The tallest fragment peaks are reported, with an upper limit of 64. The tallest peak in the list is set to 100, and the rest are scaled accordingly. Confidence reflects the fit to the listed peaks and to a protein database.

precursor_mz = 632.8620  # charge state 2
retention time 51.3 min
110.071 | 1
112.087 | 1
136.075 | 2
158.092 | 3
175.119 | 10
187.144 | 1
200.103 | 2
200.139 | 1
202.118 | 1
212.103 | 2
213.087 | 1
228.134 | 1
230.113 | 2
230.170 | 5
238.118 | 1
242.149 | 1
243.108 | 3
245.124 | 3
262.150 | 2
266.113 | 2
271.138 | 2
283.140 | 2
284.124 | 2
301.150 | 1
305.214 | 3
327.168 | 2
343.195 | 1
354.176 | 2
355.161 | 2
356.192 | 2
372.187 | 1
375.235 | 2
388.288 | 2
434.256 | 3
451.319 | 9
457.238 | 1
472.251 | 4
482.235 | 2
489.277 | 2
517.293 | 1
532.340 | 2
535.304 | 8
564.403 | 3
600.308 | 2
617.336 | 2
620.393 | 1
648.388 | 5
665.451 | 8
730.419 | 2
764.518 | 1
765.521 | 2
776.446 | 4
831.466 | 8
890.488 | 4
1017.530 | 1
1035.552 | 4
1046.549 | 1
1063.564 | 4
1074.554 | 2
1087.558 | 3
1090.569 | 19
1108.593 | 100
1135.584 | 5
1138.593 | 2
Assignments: y1 at 175.119; y2 at 262.150; y3 at 375.235; y4 at 489.277; y5 at 617.336; y6 at 730.419; y7 at 831.466; b1 at 434.256; b2 at 535.304; b3 at 648.388; b4 at 776.446; b5 at 890.488; y1-NH3 at 158.092; y2-NH3 at 245.124; y4-NH3 at 472.251; y5-NH3 at 600.308; b2-H2O at 517.293; a3 at 620.393; internal TIQ at 343.195; internal IQN at 356.192; internal TIQN at 457.238; immonium R-NH3 at 112.087; whole tag at 305.214
Peptide matches: {"(+304.21)-ETIQNLSR": 0.99}
Mods: a TMTpro tag on the N-terminus
Molecular formula: C47[13C]7H94N14[15N]2O18
Calculated mass: 1263.7108 Da
Explained intensity: 27%
Protein match: Thyroid hormone receptor interactor 11 (Trip11, B2RY51)
Precursor neutral mass: 1263.709 Da
Order not fixed by the main ion series: none

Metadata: Sampled organism(s): Mus musculus. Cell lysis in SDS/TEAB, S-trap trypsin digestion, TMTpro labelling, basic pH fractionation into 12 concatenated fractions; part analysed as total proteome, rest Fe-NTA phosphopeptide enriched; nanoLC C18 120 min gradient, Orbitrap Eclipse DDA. Digested with trypsin.